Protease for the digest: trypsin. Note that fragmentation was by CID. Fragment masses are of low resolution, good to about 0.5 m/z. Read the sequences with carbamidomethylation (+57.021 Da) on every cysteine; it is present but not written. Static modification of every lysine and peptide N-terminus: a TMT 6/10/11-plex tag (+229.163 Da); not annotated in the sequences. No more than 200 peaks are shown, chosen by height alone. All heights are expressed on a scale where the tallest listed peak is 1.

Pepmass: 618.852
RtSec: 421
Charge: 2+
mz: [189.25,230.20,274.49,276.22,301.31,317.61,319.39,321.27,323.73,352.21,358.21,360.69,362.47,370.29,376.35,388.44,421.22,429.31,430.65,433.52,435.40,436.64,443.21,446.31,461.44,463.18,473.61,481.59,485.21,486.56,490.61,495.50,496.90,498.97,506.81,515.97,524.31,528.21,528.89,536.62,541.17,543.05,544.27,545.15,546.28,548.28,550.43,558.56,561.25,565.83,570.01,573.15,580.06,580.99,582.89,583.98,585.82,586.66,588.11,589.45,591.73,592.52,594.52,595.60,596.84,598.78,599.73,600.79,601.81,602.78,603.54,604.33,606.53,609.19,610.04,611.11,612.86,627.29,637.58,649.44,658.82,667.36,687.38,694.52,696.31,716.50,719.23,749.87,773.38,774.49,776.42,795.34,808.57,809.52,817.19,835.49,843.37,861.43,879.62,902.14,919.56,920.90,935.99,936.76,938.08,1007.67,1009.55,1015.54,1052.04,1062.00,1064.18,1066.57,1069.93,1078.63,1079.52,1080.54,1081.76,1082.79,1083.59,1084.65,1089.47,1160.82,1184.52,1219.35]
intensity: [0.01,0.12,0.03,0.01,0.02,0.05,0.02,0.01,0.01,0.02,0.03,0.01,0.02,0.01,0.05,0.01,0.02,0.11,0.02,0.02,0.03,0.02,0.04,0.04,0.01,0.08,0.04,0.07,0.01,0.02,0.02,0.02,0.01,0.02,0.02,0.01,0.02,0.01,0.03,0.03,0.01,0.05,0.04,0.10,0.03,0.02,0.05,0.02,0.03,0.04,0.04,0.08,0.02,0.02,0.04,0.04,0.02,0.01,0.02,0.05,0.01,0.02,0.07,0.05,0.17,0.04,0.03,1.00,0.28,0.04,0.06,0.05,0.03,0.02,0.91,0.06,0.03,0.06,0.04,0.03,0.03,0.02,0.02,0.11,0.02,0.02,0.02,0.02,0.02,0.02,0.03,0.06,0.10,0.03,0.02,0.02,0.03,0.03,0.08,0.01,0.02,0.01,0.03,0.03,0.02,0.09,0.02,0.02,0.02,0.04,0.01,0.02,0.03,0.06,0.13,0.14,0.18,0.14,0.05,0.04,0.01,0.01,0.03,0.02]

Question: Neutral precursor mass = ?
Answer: The expression (m/z − 1.00728) × 2 evaluates to 1235.689 Da.

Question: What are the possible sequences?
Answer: AQNGSSSK, 0.99

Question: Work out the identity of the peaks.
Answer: b1 at 301.31, y1 at 376.35, b2 at 429.31, y3 at 550.43, b4 at 600.79, b4 iso1 at 601.81, precursor-H2O(2+) at 610.04, y4 at 637.58, b5 at 687.38, y5 at 694.52, b6 at 774.49, y6 at 808.57, y6 iso1 at 809.52, b7 at 861.43, y7-NH3 at 919.56

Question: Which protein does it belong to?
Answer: Sickle tail protein homolog (KIAA1217, Q5T5P2, Homo sapiens), residues 1926 to 1933 (shared; other genes: 2).

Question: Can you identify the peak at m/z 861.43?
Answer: m/z 861.43 is due to b7, that is, the first 7 residues (AQNGSSS), charge 1+.

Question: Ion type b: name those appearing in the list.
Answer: b1, b2, b4, b5, b6 and b7.

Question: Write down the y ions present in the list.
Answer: y1, y3, y4, y5 and y6.